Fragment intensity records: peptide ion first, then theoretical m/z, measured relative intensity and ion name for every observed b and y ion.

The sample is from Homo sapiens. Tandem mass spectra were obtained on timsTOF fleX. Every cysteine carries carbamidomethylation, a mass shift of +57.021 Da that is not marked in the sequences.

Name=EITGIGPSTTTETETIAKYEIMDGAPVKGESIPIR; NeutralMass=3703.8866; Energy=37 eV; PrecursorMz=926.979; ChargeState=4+
#M/Z | int | assignment
344.182 | 1.000 | b3
385.256 | 0.417 | y3
401.203 | 0.726 | b4
514.287 | 0.548 | b5
612.359 | 0.500 | y12++
735.393 | 0.310 | y14++
771.436 | 0.274 | y7
1324.186 | 0.560 | y24++

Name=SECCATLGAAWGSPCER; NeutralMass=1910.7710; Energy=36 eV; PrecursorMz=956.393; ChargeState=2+
#M/Z | int | assignment
304.162 | 1.000 | y2
537.143 | 0.384 | b4
561.245 | 0.685 | y4
608.180 | 0.438 | b5
648.277 | 0.247 | y5
705.298 | 0.548 | y6
709.228 | 0.575 | b6
822.312 | 0.370 | b7
891.378 | 0.479 | y7
950.371 | 0.507 | b9
962.415 | 0.562 | y8
1021.408 | 0.932 | b10
1033.452 | 0.151 | y9
1090.474 | 0.835 | y10
1203.557 | 0.658 | y11
1207.487 | 0.932 | b11
1264.509 | 0.548 | b12
1304.605 | 0.397 | y12
1351.541 | 0.260 | b13

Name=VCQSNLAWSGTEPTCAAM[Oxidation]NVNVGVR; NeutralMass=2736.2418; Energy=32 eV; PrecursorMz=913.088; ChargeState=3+
#M/Z | int | assignment
260.106 | 0.529 | b2
331.209 | 0.346 | y3
430.277 | 0.386 | y4
544.320 | 0.078 | y5
589.240 | 0.072 | b5
603.790 | 0.523 | y11++
643.389 | 0.216 | y6
702.324 | 0.314 | b6
702.840 | 0.627 | y13++
757.432 | 0.549 | y7
767.361 | 0.490 | y14++
773.361 | 0.314 | b7
817.885 | 0.366 | y15++
846.396 | 0.183 | y16++
889.912 | 0.536 | y17++
904.467 | 0.274 | y8
959.440 | 1.000 | b8
975.504 | 0.353 | y9
982.951 | 0.464 | y18++
1018.470 | 0.150 | y19++
1046.472 | 0.196 | b9
1046.541 | 0.431 | y10
1075.012 | 0.621 | y20++
1103.494 | 0.137 | b10
1132.033 | 0.425 | y21++
1204.542 | 0.118 | b11
1206.572 | 0.059 | y11
1239.579 | 0.425 | y23++
1307.620 | 0.307 | y12
1333.584 | 0.301 | b12
1404.672 | 0.124 | y13
1531.685 | 0.144 | b14

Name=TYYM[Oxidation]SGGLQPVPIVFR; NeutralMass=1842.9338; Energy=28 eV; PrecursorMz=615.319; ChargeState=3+
#M/Z | int | assignment
421.256 | 0.178 | y3
534.340 | 0.237 | y4
575.217 | 0.254 | b4
631.393 | 0.220 | y5
730.461 | 0.076 | y6
776.292 | 0.551 | b7
827.514 | 1.000 | y7
889.376 | 0.186 | b8
955.572 | 0.458 | y8
1017.435 | 0.483 | b9

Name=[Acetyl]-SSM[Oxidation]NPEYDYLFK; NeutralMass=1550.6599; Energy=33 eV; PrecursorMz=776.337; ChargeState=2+
#M/Z | int | assignment
294.181 | 0.121 | y2
364.117 | 1.000 | b3
407.265 | 0.231 | y3
478.160 | 0.286 | b4
570.329 | 0.417 | y4
575.213 | 0.291 | b5
685.356 | 0.500 | y5
704.256 | 0.214 | b6
848.419 | 0.417 | y6
867.319 | 0.209 | b7
977.461 | 0.319 | y7
982.346 | 0.236 | b8
1074.514 | 0.670 | y8
1145.409 | 0.434 | b9
1188.557 | 0.187 | y9
1258.493 | 0.192 | b10
1335.593 | 0.264 | y10
1405.562 | 0.165 | b11
1422.625 | 0.049 | y11

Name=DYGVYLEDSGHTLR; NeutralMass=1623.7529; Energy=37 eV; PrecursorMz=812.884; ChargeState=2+
#M/Z | int | assignment
279.098 | 0.598 | b2
336.119 | 0.423 | b3
435.187 | 1.000 | b4
526.310 | 0.742 | y4
583.331 | 0.464 | y5
598.251 | 0.227 | b5
670.363 | 0.340 | y6
711.335 | 0.443 | b6
785.390 | 0.855 | y7
840.377 | 0.237 | b7
914.433 | 0.526 | y8
955.404 | 0.464 | b8
1027.517 | 0.526 | y9
1190.580 | 0.217 | y10
1236.517 | 0.567 | b11
1337.564 | 0.247 | b12
1450.649 | 0.454 | b13

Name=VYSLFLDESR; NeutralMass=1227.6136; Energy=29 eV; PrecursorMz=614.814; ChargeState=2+
#M/Z | int | assignment
350.171 | 0.234 | b3
391.194 | 0.277 | y3
463.255 | 0.255 | b4
506.221 | 0.724 | y4
610.324 | 0.292 | b5
619.305 | 0.660 | y5
723.408 | 0.202 | b6
766.373 | 0.654 | y6
879.457 | 0.394 | y7
966.489 | 1.000 | y8
967.477 | 0.213 | b8
1129.552 | 0.255 | y9

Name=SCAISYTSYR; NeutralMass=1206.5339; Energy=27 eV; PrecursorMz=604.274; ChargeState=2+
#M/Z | int | assignment
248.070 | 0.832 | b2
319.107 | 0.655 | b3
432.191 | 0.487 | b4
526.262 | 0.471 | y4
689.325 | 0.277 | y5
776.357 | 1.000 | y6
889.441 | 0.782 | y7
960.479 | 0.555 | y8
1033.430 | 0.210 | b9